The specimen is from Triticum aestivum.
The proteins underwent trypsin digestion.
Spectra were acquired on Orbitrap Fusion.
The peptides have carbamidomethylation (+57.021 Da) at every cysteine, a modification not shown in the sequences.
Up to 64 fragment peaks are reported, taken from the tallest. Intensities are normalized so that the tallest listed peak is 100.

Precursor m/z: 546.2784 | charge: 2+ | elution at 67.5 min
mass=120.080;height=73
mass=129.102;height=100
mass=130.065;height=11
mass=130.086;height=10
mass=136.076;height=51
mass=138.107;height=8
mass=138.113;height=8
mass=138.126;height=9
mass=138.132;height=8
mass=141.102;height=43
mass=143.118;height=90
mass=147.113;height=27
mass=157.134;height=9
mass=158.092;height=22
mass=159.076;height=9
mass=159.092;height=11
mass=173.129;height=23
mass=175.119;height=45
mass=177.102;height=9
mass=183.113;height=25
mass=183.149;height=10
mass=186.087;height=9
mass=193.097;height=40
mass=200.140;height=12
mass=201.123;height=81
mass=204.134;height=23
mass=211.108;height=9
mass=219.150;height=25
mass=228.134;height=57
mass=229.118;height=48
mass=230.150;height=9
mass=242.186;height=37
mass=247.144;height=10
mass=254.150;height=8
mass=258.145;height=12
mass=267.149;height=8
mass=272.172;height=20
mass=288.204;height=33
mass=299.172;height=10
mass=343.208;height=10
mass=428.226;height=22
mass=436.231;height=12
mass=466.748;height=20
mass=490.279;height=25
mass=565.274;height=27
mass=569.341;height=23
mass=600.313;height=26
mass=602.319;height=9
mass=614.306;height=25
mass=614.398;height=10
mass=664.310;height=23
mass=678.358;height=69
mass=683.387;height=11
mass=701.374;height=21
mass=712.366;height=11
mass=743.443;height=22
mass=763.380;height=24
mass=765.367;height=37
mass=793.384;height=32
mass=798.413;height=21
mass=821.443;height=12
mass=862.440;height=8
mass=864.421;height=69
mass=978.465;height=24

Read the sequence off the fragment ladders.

Charge 2+ and m/z 546.2784 put the neutral mass of the precursor at 1090.542 Da.

y series read C-terminus first; origin at water plus a proton (19.018):
y1 175.119: +156.101 = R
y3 436.231: +261.112 = a gap consistent with F + N
y4 565.274: +129.043 = E
y5 678.358: +113.084 = L/I
y6 793.384: +115.026 = D
y7 864.421: +71.037 = A
y8 978.465: +114.044 = N
Step from the final y ion to the whole peptide (MH+): 113.08 = L/I

Reading from the N-terminal end, the b series starts at a proton (1.007):
b2 228.134: +227.127 = a gap consistent with A + R, or L/I + N, or Q + V
b3 299.172: +71.038 = A

Partial sequence: LNADLE{261.112}R. Leu and Ile weigh the same, so both are written L.

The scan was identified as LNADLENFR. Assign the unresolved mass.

The gap of 261.112 is NF, calculated 261.111.
Its calculated mass is 1090.541 Da, and the precursor gives 1090.542.

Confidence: firm, 99%
Ions assigned: 120.080 immonium F | 158.092 y1-17 | 175.119 y1 | 200.140 a2 | 211.108 b2-17 | 228.134 b2 | 299.172 b3 | 436.231 y3 | 565.274 y4 | 678.358 y5 | 793.384 y6 | 864.421 y7 | 978.465 y8